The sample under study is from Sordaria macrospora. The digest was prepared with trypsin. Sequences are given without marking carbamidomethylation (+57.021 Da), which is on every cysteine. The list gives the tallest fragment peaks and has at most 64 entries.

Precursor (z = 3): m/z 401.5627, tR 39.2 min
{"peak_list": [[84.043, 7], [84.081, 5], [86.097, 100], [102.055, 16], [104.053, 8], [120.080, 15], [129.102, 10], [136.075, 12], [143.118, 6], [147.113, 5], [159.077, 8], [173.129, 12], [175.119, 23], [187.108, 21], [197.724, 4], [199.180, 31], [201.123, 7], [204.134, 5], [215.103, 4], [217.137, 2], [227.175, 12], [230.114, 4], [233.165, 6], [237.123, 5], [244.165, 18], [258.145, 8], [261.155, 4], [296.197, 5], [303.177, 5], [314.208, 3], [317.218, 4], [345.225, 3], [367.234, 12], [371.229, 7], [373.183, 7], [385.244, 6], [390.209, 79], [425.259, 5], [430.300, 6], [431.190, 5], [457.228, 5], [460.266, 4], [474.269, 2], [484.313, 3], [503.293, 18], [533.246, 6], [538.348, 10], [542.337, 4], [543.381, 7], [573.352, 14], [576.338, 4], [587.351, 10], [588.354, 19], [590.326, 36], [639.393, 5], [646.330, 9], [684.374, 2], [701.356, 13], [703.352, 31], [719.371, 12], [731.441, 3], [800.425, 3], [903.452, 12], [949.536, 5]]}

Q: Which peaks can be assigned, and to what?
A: 84.04 is imm(E-18), 86.10 is imm(L/I), 102.06 is imm(E), 159.08 is int SA, 173.13 is int IS-28, 175.12 is y1, 199.18 is a2, 201.12 is int IS, 227.18 is b2, 258.15 is int SAV, 296.20 is b3-18, 303.18 is y2, 314.21 is b3, 367.23 is b4-18, 371.23 is int ISAV, 373.18 is y3-17, 385.24 is b4, 390.21 is y3, 484.31 is b5, 503.29 is y4, 590.33 is y5, 701.36 is y6-18, 719.37 is y6, 800.43 is y7-18

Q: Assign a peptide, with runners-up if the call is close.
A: LISAVESISQR, 99%
Probable second peptide in the scan: DVLEGLR (2+), giving 215.10 is b2, 345.23 is y3, 457.23 is b4, 474.27 is y4, 587.35 is y5